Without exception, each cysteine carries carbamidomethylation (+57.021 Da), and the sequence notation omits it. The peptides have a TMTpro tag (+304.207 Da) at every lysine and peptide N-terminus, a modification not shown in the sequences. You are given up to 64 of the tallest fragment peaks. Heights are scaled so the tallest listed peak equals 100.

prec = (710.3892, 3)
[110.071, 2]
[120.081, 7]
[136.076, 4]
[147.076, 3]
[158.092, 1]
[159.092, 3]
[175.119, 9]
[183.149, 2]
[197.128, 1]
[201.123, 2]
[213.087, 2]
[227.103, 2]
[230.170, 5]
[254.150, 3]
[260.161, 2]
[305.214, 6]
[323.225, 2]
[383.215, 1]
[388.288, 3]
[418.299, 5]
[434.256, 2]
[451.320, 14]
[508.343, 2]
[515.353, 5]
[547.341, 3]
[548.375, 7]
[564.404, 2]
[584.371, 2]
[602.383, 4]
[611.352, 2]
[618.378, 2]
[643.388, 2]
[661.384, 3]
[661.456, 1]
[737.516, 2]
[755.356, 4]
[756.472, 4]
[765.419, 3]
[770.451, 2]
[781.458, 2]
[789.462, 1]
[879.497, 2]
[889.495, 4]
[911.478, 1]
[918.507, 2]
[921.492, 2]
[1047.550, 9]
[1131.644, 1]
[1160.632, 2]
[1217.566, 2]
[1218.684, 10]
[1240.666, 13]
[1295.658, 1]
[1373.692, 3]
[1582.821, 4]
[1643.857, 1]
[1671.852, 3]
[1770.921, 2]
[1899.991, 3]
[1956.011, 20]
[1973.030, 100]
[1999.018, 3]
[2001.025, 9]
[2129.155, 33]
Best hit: LENIDSFVELGQVALR plus a sodium ion in place of a proton (+21.982 Da), site not determined (0.90)
Source protein: Nicastrin (Ncstn, P57716)
Location: 355-370
Fragment assignments:
[110.071, 2] none
[120.081, 7] immonium F
[136.076, 4] none
[147.076, 3] none
[158.092, 1] y1-NH3
[159.092, 3] none
[175.119, 9] y1
[183.149, 2] none
[197.128, 1] none
[201.123, 2] none
[213.087, 2] none
[227.103, 2] none
[230.170, 5] none
[254.150, 3] none
[260.161, 2] none
[305.214, 6] intact tag
[323.225, 2] none
[383.215, 1] none
[388.288, 3] none
[418.299, 5] b1
[434.256, 2] y8-H2O 2+
[451.320, 14] none
[508.343, 2] none
[515.353, 5] none
[547.341, 3] b2
[548.375, 7] none
[564.404, 2] none
[584.371, 2] none
[602.383, 4] none
[611.352, 2] none
[618.378, 2] none
[643.388, 2] y6
[661.384, 3] b3
[661.456, 1] none
[737.516, 2] none
[755.356, 4] none
[756.472, 4] y7
[765.419, 3] none
[770.451, 2] none
[781.458, 2] none
[789.462, 1] none
[879.497, 2] none
[889.495, 4] none
[911.478, 1] b5
[918.507, 2] none
[921.492, 2] none
[1047.550, 9] none
[1131.644, 1] y10
[1160.632, 2] none
[1217.566, 2] none
[1218.684, 10] y11
[1240.666, 13] none
[1295.658, 1] none
[1373.692, 3] b9
[1582.821, 4] y14
[1643.857, 1] a12
[1671.852, 3] b12
[1770.921, 2] b13
[1899.991, 3] none
[1956.011, 20] none
[1973.030, 100] none
[1999.018, 3] none
[2001.025, 9] none
[2129.155, 33] precursor

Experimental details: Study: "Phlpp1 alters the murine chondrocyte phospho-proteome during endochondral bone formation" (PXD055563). Sample from Mus musculus. Experimental condition: material: chondrocytes; extract: total protein (unenriched); fraction: 07. enzyme=trypsin. The peptides were measured on Orbitrap Fusion Lumos.